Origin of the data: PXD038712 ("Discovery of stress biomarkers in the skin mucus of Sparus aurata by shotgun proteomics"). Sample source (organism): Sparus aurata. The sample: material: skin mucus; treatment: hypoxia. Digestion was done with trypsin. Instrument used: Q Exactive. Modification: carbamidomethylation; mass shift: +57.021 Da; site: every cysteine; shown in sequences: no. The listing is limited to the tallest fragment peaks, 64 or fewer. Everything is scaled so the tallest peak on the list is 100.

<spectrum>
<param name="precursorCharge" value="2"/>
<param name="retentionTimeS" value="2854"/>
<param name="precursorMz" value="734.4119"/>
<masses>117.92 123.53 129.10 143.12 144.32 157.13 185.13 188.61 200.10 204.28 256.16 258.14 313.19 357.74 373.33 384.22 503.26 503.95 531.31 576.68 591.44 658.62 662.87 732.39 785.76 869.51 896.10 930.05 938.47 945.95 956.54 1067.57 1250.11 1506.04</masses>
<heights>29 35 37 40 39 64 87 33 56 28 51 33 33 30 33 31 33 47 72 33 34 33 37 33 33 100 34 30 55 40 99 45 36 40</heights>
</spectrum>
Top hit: ALAQQSPQIGVVEK
Confidence: probable
Molecular formula: C64H110N18O21; Theoretical neutral mass: 1466.8093 Da; Explained intensity: 44%; Backbone bonds with an ion: 6 of 13; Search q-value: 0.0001; Observed mass: 1466.809 Da; Order taken from the database: A1-L2, P7-I9, G10-K14
Ion assignments:
129.10,y1-H2O
157.13,a2
185.13,b2
256.16,b3
258.14,y2-H2O
313.19,internal-LAQ
384.22,b4
531.31,y5
869.51,y8
956.54,y9
1067.57,y10-NH3